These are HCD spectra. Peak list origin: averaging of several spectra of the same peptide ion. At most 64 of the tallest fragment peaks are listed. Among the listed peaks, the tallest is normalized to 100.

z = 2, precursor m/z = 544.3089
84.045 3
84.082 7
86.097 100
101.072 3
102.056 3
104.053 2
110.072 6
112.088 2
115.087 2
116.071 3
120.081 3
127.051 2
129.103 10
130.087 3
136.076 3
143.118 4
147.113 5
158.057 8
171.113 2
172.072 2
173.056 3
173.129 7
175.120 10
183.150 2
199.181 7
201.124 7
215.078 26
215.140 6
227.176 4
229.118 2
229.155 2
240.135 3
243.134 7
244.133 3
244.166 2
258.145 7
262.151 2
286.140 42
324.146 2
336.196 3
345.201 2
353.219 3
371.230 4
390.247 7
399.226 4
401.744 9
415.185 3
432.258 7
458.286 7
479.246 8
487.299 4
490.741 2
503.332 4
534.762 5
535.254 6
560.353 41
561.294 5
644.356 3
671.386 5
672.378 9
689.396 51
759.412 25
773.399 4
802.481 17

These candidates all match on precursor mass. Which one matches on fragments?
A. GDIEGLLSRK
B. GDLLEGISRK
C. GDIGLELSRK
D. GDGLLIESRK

Select B (GDLLEGISRK).

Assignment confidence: 99%
Peaks accounted for:
147.113,y(1)
390.247,y(3)
503.332,y(4)
560.353,y(5)
689.396,y(6)
345.201,y(6)++
802.481,y(7)
401.744,y(7)++
458.286,y(8)++
173.056,b(2)
286.140,b(3)
399.226,b(4)
129.103,y(1)-H2O
130.087,y(1)-NH3
671.386,y(6)-H2O
336.196,y(6)-H2O++
258.145,a(3)
371.230,a(4)
143.118,int GI-CO
171.113,int GI
173.129,int IS-CO
199.181,int LL-CO
201.124,int IS
215.140,int LE-CO
227.176,int LL
229.118,int DL
243.134,int LE
84.045,Imm-E-H2O
84.082,Imm-K-NH3
86.097,Imm-L/I
102.056,Imm-E
112.088,Imm-R-NH3
244.133,int LE iso1